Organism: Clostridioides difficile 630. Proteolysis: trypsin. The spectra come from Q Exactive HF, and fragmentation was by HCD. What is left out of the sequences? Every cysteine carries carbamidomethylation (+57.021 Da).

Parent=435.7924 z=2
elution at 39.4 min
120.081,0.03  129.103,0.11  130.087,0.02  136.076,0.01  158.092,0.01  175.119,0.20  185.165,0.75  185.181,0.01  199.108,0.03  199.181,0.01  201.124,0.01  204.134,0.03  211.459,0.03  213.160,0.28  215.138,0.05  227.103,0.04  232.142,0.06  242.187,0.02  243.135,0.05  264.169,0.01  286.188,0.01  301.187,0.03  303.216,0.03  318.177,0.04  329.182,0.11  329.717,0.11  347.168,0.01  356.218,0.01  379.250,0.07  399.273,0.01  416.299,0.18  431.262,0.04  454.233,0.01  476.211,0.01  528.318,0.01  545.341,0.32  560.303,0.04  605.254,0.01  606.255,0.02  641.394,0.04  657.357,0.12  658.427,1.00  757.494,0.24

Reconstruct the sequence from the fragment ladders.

Charge 2+ and m/z 435.7924 put the neutral mass of the precursor at 869.570 Da.

y ladder (C-terminus first), start = water + proton (19.018):
y1 175.119: +156.101 = R
y2 303.216: +128.097 = K
y3 416.299: +113.083 = L/I
y4 545.341: +129.042 = E
y5 658.427: +113.086 = L/I
y6 757.494: +99.067 = V
Whole peptide (MH+) minus the last y ion: 113.08 = L/I

Result: IVIELKR, 869.570 Da (calculated). The ladders do not distinguish L from I.

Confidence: 0.99
Ions assigned: 158.09 = y1-NH3 | 175.12 = y1 | 185.17 = a2 | 213.16 = b2 | 215.14 = int(IE-CO) | 242.19 = int(LK) | 243.14 = int(IE) | 264.17 = y4-H2O^2 | 286.19 = y2-NH3 | 303.22 = y2 | 329.72 = y5^2 | 356.22 = int(IEL) | 379.25 = y6^2 | 399.27 = y3-NH3 | 416.30 = y3 | 528.32 = y4-NH3 | 545.34 = y4 | 641.39 = y5-NH3 | 658.43 = y5 | 757.49 = y6